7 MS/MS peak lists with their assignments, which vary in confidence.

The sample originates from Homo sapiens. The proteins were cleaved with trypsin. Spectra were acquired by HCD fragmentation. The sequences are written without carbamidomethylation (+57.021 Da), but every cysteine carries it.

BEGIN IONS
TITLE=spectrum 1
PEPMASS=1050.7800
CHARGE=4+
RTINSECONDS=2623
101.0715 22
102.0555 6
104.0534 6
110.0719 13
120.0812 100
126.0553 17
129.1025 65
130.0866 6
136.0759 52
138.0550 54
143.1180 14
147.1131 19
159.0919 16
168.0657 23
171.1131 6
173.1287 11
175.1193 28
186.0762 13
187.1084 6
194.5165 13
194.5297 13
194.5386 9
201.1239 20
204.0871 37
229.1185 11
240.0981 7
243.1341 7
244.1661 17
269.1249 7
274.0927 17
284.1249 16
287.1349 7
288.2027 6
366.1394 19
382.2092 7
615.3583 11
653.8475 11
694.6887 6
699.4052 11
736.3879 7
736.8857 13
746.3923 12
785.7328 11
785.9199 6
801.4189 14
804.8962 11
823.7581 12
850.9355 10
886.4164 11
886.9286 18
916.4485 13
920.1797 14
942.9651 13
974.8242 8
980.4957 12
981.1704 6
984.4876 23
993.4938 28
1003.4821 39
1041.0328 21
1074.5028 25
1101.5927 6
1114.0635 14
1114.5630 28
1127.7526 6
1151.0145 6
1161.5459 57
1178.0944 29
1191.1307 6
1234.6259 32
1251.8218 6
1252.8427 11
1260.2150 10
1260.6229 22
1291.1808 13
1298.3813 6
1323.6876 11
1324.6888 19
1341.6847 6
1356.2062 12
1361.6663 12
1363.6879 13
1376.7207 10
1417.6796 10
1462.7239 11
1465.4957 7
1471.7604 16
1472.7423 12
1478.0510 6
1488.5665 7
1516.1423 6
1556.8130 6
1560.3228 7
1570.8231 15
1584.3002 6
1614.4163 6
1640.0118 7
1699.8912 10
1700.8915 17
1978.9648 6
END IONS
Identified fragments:
y1 +R	175.1193
y2 +L	288.2027
y5 +QQA	615.3583
y7 +AD	801.4189
y8 +D	916.4485
y9 +S	1003.4821
y10 +A	1074.5028
y11 +S	1161.5459
y12 +V	1260.6229
y13 +T	1361.6663
b12(2+)	804.8962
b13(2+) +Y	886.4164
b14(2+) +L	942.9651
b15(2+) +T	993.4938
b17(2+) +IQ	1114.0635
b18(2+) +Q	1178.0944
b18(3+)	785.7328
b19(2+) +L	1234.6259
b20(2+) +L	1291.1808
b23(3+) +EQT	980.4957
y26-17(2+)	1472.7423
b15-18(2+)	984.4876
b16-18(2+)	1041.0328
int. TV-28	173.1287
int. VS	187.1084
int. TV	201.1239
int. LE	243.1341
imm(Q)	101.0715
imm(E)	102.0555
imm(M)	104.0534
imm(H)	110.0719
imm(F)	120.0812
imm(Y)	136.0759
imm(W)	159.0919
b17(2+)+i	1114.5630
Putative peptide: YIFHNFMERLWAYLTIQQLLEQTVSASDADQQALR with an M+1 precursor [fair, 75%] or YIFHNFMERLWAYLTIQQLLEQ[Deamidated]TVSASDADQQALR [speculative, 15%]
Observed mass: 4199.091 Da (M+1 peak)

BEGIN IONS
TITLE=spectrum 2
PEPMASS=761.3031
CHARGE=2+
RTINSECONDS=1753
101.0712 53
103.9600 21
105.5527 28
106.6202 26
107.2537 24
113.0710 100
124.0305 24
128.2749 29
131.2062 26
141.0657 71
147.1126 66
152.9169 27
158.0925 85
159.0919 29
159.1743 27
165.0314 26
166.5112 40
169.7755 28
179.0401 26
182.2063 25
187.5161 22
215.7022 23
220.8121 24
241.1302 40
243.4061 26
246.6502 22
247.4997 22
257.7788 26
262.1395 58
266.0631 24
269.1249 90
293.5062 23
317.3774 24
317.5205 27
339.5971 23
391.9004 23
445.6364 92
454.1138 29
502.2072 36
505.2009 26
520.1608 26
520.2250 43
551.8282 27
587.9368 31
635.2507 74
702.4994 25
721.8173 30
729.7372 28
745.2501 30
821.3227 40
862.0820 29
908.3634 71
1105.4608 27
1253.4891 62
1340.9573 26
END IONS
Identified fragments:
y1 +K	147.1126
y2 +D	262.1395
y4 +EE	520.2250
y5 +D	635.2507
y6 +W	821.3227
y7 +S	908.3634
y10 +SEE	1253.4891
b1 +[Carbamyl]-P	141.0657
b2 +Q	269.1249
a1	113.0710
a2	241.1302
imm(Q)	101.0712
imm(W)	159.0919
Putative peptide: [Carbamyl]-PQSEESWDEEDK [firm, 99%]
Observed mass: 1520.592 Da
Order taken from the database: S3-E5

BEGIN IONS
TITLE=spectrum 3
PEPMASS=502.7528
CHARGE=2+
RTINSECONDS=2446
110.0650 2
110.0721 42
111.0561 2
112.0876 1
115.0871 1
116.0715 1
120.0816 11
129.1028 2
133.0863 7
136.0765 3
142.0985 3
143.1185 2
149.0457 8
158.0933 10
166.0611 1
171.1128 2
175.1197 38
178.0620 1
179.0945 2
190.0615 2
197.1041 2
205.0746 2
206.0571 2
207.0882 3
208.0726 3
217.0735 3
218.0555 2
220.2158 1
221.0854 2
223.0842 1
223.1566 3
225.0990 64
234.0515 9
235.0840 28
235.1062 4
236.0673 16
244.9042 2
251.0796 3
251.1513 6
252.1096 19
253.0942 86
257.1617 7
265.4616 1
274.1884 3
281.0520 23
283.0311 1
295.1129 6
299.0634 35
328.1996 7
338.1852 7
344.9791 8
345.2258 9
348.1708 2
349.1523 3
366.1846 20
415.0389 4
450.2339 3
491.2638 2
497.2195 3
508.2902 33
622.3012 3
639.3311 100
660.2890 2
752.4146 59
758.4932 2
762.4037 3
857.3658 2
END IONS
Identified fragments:
y1 +R	175.1197
y2 +V	274.1884
y3 +A	345.2258
y4 +Y	508.2902
y5 +M	639.3311
y6 +L	752.4146
b2 +N[Deamidated]H	253.0942
b4 +LM	497.2195
b5 +Y	660.2890
y1-17	158.0933
y2-17	257.1617
y3-17	328.1996
y4-17	491.2638
y5-17	622.3012
b2-18	235.0840
b2-17	236.0673
b3-18	348.1708
b3-17	349.1523
a2	225.0990
a3	338.1852
int. AV-28	143.1185
int. AV	171.1128
int. HL-28	223.1566
int. HL	251.1513
int. MY	295.1129
imm(H)	110.0721
imm(R-17)	112.0876
imm(Y)	136.0765
Putative peptide: N[Deamidated]HLMYAVR [firm, 99%]
Observed mass: 1003.491 Da
Order taken from the database: N1-H2

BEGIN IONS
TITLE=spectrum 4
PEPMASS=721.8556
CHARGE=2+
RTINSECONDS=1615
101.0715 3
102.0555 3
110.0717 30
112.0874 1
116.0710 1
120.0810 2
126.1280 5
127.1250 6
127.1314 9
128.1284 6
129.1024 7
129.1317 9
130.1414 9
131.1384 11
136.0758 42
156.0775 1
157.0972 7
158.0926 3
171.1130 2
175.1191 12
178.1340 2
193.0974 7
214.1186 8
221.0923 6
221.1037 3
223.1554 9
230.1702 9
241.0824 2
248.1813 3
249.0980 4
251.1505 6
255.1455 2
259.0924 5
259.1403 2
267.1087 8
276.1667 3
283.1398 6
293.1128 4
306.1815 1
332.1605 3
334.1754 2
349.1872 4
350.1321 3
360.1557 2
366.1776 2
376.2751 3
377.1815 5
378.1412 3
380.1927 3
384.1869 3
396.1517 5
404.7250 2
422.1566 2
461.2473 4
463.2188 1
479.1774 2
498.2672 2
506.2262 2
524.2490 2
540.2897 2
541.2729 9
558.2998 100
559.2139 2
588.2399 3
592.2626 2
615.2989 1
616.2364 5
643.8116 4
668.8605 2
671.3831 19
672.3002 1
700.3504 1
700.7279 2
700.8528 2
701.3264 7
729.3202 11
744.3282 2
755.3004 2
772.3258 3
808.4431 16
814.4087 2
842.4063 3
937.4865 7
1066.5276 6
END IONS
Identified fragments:
y1 +R	175.1191
y2 +T	276.1667
y4 +GQ	461.2473
y5 +P	558.2998
y6 +I	671.3831
y7 +H	808.4431
y7(2+)	404.7250
y8 +E	937.4865
y9 +E	1066.5276
y10(2+) +Y	615.2989
y11(2+) +G	643.8116
b1 +[Carbamyl]-L	157.0972
b2 +G	214.1186
b3 +Y	377.1815
b4 +E	506.2262
b6 +EH	772.3258
y1-17	158.0926
y2-17	259.1403
y5-18	540.2897
y5-17	541.2729
a1	129.1024
a3	349.1872
a6	744.3282
int. GY-28	193.0974
int. GY	221.0923
int. HI-28	223.1554
int. EE-18	241.0824
int. EH-18	249.0980
int. HI	251.1505
int. EE	259.0924
int. EH	267.1087
int. PGQ	283.1398
int. YE	293.1128
int. GYE	350.1321
int. EEH-18	378.1412
int. EHI	380.1927
int. PGQT	384.1869
int. EEH	396.1517
int. YEE	422.1566
int. GYEE	479.1774
int. YEEH	559.2139
imm(Q)	101.0715
imm(E)	102.0555
imm(H)	110.0717
imm(R-17)	112.0874
imm(Y)	136.0758
Putative peptide: [Carbamyl]-LGYEEHIPGQTR [firm, 99%]
Observed mass: 1441.697 Da
Order taken from the database: G9-Q10

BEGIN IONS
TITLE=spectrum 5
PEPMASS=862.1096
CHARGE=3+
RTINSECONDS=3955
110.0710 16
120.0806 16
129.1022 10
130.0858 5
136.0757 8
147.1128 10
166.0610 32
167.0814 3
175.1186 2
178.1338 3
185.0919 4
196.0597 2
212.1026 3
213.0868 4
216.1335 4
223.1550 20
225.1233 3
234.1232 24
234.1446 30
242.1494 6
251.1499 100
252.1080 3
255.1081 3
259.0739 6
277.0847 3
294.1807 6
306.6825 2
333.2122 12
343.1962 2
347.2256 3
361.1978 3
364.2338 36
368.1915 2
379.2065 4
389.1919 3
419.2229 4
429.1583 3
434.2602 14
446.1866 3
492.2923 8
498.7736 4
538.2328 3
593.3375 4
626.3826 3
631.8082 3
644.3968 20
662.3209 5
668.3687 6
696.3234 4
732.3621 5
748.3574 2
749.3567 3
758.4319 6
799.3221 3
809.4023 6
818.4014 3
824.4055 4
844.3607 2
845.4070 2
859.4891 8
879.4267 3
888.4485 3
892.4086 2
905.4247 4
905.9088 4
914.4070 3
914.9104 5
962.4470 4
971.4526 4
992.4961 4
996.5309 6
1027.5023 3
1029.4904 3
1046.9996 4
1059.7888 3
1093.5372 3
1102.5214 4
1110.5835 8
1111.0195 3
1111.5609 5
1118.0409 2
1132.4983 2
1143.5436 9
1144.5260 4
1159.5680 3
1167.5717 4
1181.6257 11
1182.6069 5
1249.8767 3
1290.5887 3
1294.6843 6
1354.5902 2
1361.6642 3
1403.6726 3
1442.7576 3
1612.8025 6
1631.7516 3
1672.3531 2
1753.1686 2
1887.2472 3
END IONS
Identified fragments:
y1 +K	147.1128
y2 +S	234.1446
y3 +V	333.2122
y4 +T	434.2602
y6 +PL	644.3968
y7 +N	758.4319
y8 +T	859.4891
y9 +H	996.5309
y9(2+)	498.7736
y10 +N	1110.5835
y11 +A	1181.6257
y12 +L	1294.6843
y16(2+)	888.4485
y19(2+) +TTD	1046.9996
y21(2+) +LQ	1167.5717
y22(3+) +H	824.4055
b2 +IH	251.1499
b3 +L	364.2338
b4 +Q	492.2923
b5 +T	593.3375
b7 +TD	809.4023
b9 +YG	1029.4904
b10 +N	1143.5436
b11 +F	1290.5887
b12 +L	1403.6726
y1-18	129.1022
y1-17	130.0858
y2-18	216.1335
y6-18	626.3826
y10-17	1093.5372
y20-17(2+)	1102.5214
b16-17(2+)	905.4247
b17-17(2+)	962.4470
b20-17(2+)	1118.0409
a2	223.1550
int. NP	212.1026
int. LQ	242.1494
int. NH	252.1080
int. LQT	343.1962
int. HLQ	379.2065
int. QTTD	446.1866
imm(H)	110.0710
imm(F)	120.0806
imm(Y)	136.0757
Putative peptide: IHLQTTDYGNFLANHTNPLTVSK [firm, 99%]
Observed mass: 2583.307 Da
Order taken from the database: T6-D7, Y8-G9, P18-L19

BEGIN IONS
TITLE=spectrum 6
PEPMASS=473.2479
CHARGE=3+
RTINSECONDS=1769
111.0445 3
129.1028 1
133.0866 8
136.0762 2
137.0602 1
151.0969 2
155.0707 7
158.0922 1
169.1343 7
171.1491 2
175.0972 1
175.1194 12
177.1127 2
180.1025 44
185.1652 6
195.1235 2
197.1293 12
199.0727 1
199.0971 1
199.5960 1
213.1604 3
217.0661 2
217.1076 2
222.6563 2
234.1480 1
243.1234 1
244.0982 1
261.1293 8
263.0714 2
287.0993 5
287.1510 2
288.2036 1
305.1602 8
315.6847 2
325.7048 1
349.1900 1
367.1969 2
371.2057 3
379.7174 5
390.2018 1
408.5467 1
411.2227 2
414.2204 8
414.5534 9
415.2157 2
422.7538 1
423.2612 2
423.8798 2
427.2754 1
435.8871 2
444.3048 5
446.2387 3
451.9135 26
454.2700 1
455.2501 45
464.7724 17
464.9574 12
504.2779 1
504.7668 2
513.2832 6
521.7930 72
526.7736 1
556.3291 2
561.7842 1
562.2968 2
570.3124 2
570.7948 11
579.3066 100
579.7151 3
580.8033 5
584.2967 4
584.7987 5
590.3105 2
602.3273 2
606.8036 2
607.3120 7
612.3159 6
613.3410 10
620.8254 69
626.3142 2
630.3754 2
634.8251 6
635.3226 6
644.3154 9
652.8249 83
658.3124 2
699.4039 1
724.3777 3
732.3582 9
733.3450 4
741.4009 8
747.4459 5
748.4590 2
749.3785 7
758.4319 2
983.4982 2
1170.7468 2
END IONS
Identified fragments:
y1 +R	175.1194
y3 +LR	444.3048
y3(2+)	222.6563
y5 +GE	630.3754
y5(2+)	315.6847
y6 +Q	758.4319
y6(2+)	379.7174
y8(2+) +GI	464.7724
y9(2+) +N	521.7930
y10(2+) +D	579.3066
y11(2+) +M[Oxidation]	652.8249
b2 +IM[Oxidation]	261.1293
y1-17	158.0922
y3-17	427.2754
y4-17	556.3291
y5-17	613.3410
y6-17	741.4009
y6-17(2+)	371.2057
y9-17(2+)	513.2832
y10-17(2+)	570.7948
y11-64(2+)	620.8254
y11-17(2+)	644.3154
b2-64	197.1293
prec-64(3+)	451.9135
int. M[Oxidation]D	263.0714
int. DNG	287.0993
Putative peptide: IM[Oxidation]DNGIQGELRR [firm, 99%]
Observed mass: 1416.722 Da
Order taken from the database: G5-I6, G8-E9, L10-R11

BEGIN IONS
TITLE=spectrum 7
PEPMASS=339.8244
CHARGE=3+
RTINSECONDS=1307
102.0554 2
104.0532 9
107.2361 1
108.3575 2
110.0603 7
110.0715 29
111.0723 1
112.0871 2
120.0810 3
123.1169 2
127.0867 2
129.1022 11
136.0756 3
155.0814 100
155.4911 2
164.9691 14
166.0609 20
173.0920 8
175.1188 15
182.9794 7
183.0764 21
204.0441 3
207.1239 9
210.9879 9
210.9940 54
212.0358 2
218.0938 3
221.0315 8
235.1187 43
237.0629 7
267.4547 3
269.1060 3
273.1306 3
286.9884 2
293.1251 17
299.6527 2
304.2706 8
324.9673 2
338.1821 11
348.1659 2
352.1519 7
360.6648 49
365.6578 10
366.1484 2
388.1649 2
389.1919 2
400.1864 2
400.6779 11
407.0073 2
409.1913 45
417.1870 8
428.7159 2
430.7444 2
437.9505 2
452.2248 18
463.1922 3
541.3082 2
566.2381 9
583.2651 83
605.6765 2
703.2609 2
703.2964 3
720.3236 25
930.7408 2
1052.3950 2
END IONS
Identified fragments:
y1 +R	175.1188
y2 +Y	338.1821
y3 +N	452.2248
y4 +M	583.2651
y5 +H	720.3236
y5(2+)	360.6648
y6(2+) +P	409.1913
y6(3+)	273.1306
b5	566.2381
y5-17	703.2964
y5-17(2+)	352.1519
y6-17(2+)	400.6779
b2-18	183.0764
b4-18	417.1870
a1	102.0554
a2	173.0920
int. PH-28	207.1239
int. PH	235.1187
int. HM	269.1060
imm(M)	104.0532
imm(H)	110.0715
imm(R-17)	112.0871
imm(Y)	136.0756
Putative peptide: EAPHMNYR [firm, 99%]
Observed mass: 1016.451 Da
Order taken from the database: E1-A2